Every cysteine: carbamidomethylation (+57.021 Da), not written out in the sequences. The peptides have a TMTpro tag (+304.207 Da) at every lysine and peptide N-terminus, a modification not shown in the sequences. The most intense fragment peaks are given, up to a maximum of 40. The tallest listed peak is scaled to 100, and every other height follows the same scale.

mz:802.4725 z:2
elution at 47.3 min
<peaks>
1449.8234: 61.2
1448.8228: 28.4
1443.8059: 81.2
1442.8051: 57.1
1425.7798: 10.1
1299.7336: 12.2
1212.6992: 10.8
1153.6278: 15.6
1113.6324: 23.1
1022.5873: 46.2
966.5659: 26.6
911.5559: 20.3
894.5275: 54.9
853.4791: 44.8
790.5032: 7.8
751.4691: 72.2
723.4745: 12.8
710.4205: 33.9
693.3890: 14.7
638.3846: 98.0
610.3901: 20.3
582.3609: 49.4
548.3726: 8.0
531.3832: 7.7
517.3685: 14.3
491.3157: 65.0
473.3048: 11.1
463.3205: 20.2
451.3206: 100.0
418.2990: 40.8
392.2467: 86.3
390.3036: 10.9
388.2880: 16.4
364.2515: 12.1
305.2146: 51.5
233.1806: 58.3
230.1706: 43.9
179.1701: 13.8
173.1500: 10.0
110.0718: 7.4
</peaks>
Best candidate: SVFLE[Methyl]QMK (0.90)
Formula: C61[13C]14H124N12[15N]4O19S
Calculated monoisotopic mass: 1602.9300 Da
Bond coverage: 7 of 7
Precursor neutral mass: 1602.930 Da
Assignments:
whole tag	305.2146
a1	364.2515
b1	392.2467
y1	451.3206
a2	463.3205
b2-18	473.3048
b2	491.3157
y2	582.3609
a3	610.3901
b3	638.3846
y3-17	693.3890
y3	710.4205
a4	723.4745
b4	751.4691
y4	853.4791
b5	894.5275
y5	966.5659
b6	1022.5873
y6	1113.6324
b7	1153.6278
y7	1212.6992

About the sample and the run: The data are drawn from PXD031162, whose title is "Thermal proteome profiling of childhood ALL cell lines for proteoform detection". The biological material was derived from Homo sapiens. Thermal proteome profiling of 20 childhood B cell precursor acute lymphoblastic leukemia cell lines was used to detect functional proteoform groups from peptide melting curves and to link proteoform thermal stability to drug sensitivity. Each TMTpro 16-plex set combines eight heating temperatures (41–63 °C) of two cell lines and was deeply fractionated by HiRIEF before LC-MS/MS. Recorded for this sample: material: cells; health: childhood B cell precursor acute lymphoblastic leukemia; extract: soluble protein after heat treatment; fraction: 56. Digested with trypsin. Fragment spectra were generated by HCD and measured on Q Exactive HF.